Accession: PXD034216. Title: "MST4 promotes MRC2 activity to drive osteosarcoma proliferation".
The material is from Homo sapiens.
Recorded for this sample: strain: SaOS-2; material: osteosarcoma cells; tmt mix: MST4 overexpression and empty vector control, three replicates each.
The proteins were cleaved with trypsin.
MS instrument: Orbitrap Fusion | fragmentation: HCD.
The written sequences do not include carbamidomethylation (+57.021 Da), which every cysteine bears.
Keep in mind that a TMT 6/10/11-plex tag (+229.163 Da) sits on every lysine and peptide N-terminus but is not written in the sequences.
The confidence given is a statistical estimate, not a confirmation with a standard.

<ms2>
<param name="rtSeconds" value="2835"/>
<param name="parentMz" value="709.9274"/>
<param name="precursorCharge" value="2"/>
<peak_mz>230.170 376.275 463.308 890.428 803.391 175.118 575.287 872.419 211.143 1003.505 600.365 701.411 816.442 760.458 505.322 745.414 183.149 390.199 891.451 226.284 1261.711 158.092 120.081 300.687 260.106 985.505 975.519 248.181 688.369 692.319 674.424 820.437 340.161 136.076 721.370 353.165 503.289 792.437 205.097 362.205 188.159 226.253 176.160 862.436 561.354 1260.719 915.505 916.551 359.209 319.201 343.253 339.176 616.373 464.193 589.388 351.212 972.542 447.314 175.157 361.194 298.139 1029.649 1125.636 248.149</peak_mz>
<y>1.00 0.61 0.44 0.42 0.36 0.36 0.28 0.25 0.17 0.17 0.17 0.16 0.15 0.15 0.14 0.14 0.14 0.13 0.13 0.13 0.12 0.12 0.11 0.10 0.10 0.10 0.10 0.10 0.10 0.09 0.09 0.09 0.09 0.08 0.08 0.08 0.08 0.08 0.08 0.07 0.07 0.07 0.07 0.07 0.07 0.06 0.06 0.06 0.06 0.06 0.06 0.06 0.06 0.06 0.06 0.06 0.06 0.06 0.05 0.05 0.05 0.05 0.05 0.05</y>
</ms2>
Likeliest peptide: CLLELNAK 99%
Mods: only the fixed ones
Chemical formula: C57[13C]8H113N13[15N]2O17S
Calculated mass: 1417.8369 Da
Precursor error: +2.4 ppm
Share of listed intensity explained: 29%
Bonds covered: 7 of 7
Source protein: Ubiquitin carboxyl-terminal hydrolase 28 (USP28, Q96RU2)
Position in protein: 952-959
Observed mass: 1417.840 Da
Order taken from the database: none
Peak assignments:
| m/z | ion |
|---|---|
| 230.170 | tag ion |
| 362.205 | a1 |
| 376.275 | y1 |
| 390.199 | b1 |
| 447.314 | y2 |
| 503.289 | b2 |
| 561.354 | y3 |
| 616.373 | b3 |
| 701.411 | prec-NH3++ |
| 745.414 | b4 |
| 916.551 | y6 |
| 972.542 | b6 |
| 1029.649 | y7 |